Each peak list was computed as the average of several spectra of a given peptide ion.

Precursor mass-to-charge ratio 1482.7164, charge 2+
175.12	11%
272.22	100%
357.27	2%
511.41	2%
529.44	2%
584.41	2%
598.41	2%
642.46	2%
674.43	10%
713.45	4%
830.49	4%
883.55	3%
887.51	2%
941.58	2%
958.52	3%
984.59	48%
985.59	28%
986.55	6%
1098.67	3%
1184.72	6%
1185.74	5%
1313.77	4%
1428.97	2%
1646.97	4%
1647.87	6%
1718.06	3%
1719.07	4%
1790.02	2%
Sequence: STANVEDLAGMSAAGLYESIPNVSLSDPR (confidence 90%)
Mods: none | Monoisotopic mass: 2963.4182 Da | Share of listed intensity explained: 87% | Cleavages seen: 11 of 28 | Residues whose order the peaks leave open: S1-L8, A9-G10, M11-A13, G15-Y17, S19-I20, N22-V23, S24-D27
Annotation:
mz,ion
175.12,y1+
272.22,y2+
357.27,b4-NH3+
584.41,b6-H2O+
674.43,y6+
830.49,b8+
883.55,b9-H2O+
887.51,y8+
941.58,b10-NH3+
958.52,b10+
984.59,y9+
985.59,y9+ isotope
1184.72,y11+
1185.74,y11+ isotope
1313.77,y12+
1646.97,y15+
1718.06,y16+

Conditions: The sample was obtained from Zea mays. Fragmentation | HCD. Fragments were measured at unit resolution, so match them within 0.5 m/z.